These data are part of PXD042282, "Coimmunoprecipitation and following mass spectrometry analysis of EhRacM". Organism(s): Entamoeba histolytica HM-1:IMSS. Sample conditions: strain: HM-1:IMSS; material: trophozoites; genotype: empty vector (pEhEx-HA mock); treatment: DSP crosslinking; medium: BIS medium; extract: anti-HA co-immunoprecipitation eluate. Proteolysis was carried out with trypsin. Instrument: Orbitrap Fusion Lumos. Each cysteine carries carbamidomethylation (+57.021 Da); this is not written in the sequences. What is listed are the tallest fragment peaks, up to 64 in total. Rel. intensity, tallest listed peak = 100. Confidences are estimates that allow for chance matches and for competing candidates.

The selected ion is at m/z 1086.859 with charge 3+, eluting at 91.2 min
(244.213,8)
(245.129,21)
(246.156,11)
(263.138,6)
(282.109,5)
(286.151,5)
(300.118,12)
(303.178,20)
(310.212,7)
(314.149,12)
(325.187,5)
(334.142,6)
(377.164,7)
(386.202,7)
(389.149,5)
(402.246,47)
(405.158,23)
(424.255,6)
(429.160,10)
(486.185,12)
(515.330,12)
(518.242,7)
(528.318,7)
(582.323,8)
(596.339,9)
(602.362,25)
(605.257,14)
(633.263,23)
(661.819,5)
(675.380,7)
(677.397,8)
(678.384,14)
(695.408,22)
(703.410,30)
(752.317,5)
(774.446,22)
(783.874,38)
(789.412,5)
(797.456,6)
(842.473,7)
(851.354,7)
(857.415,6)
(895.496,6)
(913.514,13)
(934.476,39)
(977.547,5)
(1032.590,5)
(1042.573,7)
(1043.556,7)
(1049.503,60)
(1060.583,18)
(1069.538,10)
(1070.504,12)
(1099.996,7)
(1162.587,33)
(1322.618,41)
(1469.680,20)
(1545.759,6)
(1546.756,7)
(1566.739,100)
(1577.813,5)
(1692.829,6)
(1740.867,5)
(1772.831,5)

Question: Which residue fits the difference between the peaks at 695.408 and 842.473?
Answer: Spacing 147.065 -> phenylalanine (F), residue mass 147.068.

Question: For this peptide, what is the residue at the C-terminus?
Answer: R = arginine.

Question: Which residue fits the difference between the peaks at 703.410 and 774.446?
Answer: Measured gap 71.036 versus residue mass 71.037: a match to alanine (A).

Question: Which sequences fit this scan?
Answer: LGTNPLVFAFPSDEGFPFCLDCATSIVQR
Est. probability: 0.99

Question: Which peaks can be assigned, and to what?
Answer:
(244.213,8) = unknown
(245.129,21) = FP internal
(246.156,11) = unknown
(263.138,6) = unknown
(282.109,5) = PSD-H2O internal
(286.151,5) = y2-NH3
(300.118,12) = PSD internal
(303.178,20) = y2
(310.212,7) = PLV internal
(314.149,12) = unknown
(325.187,5) = NPL internal
(334.142,6) = EGF internal
(377.164,7) = unknown
(386.202,7) = b4
(389.149,5) = CLD internal
(402.246,47) = y3
(405.158,23) = PFC internal
(424.255,6) = NPLV internal
(429.160,10) = PSDE internal
(486.185,12) = PSDEG internal
(515.330,12) = y4
(518.242,7) = PFCL internal
(528.318,7) = PLVFA internal
(582.323,8) = unknown
(596.339,9) = b6
(602.362,25) = y5
(605.257,14) = unknown
(633.263,23) = unknown
(661.819,5) = y11 2+
(675.380,7) = unknown
(677.397,8) = b7-H2O
(678.384,14) = b7-NH3
(695.408,22) = b7
(703.410,30) = y6
(752.317,5) = unknown
(774.446,22) = y7
(783.874,38) = y13 2+
(789.412,5) = unknown
(797.456,6) = unknown
(842.473,7) = b8
(851.354,7) = unknown
(857.415,6) = y14 2+
(895.496,6) = b9-H2O
(913.514,13) = b9
(934.476,39) = y8
(977.547,5) = unknown
(1032.590,5) = a10
(1042.573,7) = b10-H2O
(1043.556,7) = b10-NH3
(1049.503,60) = y9
(1060.583,18) = b10
(1069.538,10) = unknown
(1070.504,12) = unknown
(1099.996,7) = y19 2+
(1162.587,33) = y10
(1322.618,41) = y11
(1469.680,20) = y12
(1545.759,6) = b15
(1546.756,7) = b15 isotope
(1566.739,100) = y13
(1577.813,5) = unknown
(1692.829,6) = b16
(1740.867,5) = unknown
(1772.831,5) = unknown

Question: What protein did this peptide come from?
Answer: Malate dehydrogenase, putative (EHI_092450, C4LV07), residues 161 to 189.

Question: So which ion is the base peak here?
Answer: The peak at m/z 1566.739 belongs to y13, i.e. the last 13 residues (PFCLDCATSIVQR), charge 1+.